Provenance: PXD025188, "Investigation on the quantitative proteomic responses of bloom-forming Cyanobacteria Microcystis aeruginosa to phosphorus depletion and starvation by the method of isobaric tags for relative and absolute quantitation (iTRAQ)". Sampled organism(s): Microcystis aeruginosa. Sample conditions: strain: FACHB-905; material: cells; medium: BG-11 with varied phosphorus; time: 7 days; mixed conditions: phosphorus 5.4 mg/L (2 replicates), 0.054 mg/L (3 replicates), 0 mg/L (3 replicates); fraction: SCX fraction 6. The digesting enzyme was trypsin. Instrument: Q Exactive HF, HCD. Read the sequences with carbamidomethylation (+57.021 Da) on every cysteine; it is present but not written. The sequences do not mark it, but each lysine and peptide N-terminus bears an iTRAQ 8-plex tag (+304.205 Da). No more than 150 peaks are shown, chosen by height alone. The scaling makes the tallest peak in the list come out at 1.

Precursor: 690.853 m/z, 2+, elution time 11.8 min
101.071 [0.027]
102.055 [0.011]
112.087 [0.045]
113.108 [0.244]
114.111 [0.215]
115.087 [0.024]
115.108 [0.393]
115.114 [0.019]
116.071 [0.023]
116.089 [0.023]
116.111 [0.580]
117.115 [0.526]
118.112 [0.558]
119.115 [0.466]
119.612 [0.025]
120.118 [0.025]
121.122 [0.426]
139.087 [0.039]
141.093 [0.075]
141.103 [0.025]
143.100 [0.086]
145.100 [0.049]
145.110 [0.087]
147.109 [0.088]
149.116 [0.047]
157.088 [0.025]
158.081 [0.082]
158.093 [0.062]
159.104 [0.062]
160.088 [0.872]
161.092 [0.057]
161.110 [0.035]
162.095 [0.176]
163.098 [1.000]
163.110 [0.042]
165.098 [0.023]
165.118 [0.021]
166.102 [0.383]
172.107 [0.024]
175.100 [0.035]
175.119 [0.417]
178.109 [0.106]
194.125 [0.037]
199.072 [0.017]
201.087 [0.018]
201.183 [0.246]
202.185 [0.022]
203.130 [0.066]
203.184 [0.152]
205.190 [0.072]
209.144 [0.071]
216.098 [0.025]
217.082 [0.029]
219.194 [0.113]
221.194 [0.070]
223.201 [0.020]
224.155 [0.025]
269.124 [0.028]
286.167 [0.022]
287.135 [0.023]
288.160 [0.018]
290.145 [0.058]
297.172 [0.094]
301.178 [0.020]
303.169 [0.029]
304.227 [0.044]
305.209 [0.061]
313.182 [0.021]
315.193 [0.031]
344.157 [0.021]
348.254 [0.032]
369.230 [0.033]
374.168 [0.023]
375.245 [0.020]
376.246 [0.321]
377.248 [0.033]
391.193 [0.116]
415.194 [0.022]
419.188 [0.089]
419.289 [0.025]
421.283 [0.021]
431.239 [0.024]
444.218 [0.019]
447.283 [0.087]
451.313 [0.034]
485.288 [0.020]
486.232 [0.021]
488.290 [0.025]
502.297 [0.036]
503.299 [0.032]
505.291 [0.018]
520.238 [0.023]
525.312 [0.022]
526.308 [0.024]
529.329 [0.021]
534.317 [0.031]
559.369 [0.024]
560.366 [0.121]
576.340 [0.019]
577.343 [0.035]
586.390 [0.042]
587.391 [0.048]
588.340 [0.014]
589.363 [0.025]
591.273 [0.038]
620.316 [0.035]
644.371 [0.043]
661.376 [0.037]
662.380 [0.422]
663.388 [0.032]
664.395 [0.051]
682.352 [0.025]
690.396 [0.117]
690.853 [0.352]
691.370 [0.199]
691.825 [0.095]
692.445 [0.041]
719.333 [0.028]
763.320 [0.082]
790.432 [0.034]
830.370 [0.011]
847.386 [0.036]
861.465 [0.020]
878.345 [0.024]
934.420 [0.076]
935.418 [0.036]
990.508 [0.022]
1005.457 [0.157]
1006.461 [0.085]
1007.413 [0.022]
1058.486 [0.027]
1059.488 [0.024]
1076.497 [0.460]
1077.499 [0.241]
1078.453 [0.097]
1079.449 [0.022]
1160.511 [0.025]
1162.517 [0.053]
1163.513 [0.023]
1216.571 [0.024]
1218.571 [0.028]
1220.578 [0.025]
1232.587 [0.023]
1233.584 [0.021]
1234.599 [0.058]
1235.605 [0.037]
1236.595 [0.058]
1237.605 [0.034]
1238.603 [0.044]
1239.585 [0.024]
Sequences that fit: {"AASQQAESER": "almost certain"}
Elemental formula: C48[13C]7H93N18[15N]O22
Explained intensity: 44%
Cleavages seen: 8 of 9
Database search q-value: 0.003
Protein: Putative restriction endonuclease domain-containing protein (MAE_49480, B0JW27)
Position in protein: 228-237
Species: Microcystis aeruginosa
Precursor neutral mass: 1379.691 Da
Termini: one end was not made by the enzyme
Fragment assignments:
mz,ion
101.071,imm(Q)
102.055,imm(E)
112.087,imm(R-NH3)
113.108,reporter ion
114.111,reporter ion
115.108,reporter ion
115.114,reporter ion
116.111,reporter ion
117.115,reporter ion
118.112,reporter ion
119.115,reporter ion
120.118,reporter ion
121.122,reporter ion
158.093,y1-NH3
175.119,y1
287.135,y2-NH3
344.157,int. SQQ
348.254,a1
374.168,y3-NH3
376.246,b1
377.248,b1 13C
391.193,y3
415.194,y7-H2O++
419.289,a2
447.283,b2
520.238,y4
534.317,b3
591.273,y5
644.371,b4-H2O
662.380,b4
663.388,b4 13C
682.352,parent-NH3++
690.853,parent++
719.333,y6
790.432,b5
830.370,y7-NH3
847.386,y7
861.465,b6
934.420,y8
935.418,y8 13C
990.508,b7
1005.457,y9
1006.461,y9 13C